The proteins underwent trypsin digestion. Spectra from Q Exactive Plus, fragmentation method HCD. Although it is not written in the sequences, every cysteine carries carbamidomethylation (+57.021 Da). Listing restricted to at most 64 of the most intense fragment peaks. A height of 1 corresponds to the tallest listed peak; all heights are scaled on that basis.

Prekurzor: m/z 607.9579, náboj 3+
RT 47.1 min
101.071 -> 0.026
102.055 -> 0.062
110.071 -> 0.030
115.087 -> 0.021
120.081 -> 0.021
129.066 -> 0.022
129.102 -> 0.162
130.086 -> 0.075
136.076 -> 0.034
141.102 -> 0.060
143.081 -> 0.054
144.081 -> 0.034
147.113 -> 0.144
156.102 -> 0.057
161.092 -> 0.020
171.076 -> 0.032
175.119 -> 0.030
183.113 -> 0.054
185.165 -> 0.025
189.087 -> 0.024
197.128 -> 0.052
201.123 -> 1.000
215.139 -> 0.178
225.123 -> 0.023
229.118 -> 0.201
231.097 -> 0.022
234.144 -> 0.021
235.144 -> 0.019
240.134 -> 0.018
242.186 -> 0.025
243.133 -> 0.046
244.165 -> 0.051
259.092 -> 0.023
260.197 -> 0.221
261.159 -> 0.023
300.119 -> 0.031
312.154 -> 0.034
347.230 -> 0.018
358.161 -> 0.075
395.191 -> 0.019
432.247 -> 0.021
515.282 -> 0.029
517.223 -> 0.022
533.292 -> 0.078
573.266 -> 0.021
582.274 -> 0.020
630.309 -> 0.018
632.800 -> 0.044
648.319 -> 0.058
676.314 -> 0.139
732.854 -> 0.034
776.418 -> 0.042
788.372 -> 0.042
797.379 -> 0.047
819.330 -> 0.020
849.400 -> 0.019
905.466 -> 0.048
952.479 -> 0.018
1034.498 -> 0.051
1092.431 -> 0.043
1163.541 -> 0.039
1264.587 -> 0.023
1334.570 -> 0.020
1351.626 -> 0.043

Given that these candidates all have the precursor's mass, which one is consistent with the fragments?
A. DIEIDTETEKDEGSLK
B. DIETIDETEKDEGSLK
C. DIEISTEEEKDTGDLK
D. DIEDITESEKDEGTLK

DIEISTEEEKDTGDLK, choice C.

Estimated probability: 0.99
Assigned peaks: 201.123: a2, 260.197: y2, 229.118: b2, 215.139: IE-CO internal, 129.102: y1-H2O, 147.113: y1, 676.314: y12(2+), 533.292: y5, 130.086: y1-NH3, 358.161: b3, 102.055: Imm-E, 648.319: y6, 1034.498: y9, 905.466: y8, 797.379: y14(2+), 243.133: IE internal, 632.800: y11(2+), 1351.626: y12, 776.418: y7, 788.372: b7, 1163.541: y10, 732.854: y13(2+), 171.076: ST-H2O internal, 515.282: y5-H2O, 242.186: y2-H2O, 189.087: ST internal, 225.123: IE-H2O internal, 259.092: EE internal, 1264.587: y11, 231.097: TE internal, 573.266: y10-H2O(2+), 432.247: y4, 582.274: y10(2+), 161.092: ST-CO internal, 630.309: y6-H2O